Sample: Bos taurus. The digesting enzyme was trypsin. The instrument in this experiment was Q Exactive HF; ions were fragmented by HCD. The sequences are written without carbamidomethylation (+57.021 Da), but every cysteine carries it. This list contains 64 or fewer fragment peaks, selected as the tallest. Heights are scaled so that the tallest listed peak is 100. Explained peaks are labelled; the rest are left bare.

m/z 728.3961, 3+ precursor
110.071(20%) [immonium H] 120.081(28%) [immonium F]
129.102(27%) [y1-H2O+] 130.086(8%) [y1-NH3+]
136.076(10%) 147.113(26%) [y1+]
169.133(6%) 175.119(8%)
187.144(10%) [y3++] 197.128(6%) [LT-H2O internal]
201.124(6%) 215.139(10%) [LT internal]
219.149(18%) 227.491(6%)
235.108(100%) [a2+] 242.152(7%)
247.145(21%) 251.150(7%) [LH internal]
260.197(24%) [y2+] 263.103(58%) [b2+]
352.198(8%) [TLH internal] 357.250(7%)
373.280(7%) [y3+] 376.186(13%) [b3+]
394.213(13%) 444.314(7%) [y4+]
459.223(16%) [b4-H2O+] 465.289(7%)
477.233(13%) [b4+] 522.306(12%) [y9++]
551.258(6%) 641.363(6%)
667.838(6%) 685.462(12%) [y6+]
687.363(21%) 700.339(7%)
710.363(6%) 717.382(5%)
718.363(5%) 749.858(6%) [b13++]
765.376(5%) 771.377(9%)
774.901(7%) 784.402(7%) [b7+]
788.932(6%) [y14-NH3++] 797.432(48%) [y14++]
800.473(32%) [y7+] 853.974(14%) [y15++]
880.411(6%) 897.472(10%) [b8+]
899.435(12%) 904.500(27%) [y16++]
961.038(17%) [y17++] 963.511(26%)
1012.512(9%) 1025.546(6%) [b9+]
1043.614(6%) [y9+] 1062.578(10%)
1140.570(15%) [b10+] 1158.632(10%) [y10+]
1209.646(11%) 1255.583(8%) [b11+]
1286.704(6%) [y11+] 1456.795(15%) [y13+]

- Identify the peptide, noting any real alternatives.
  DFLTLHGLQDDKDLQALLK - high, 99%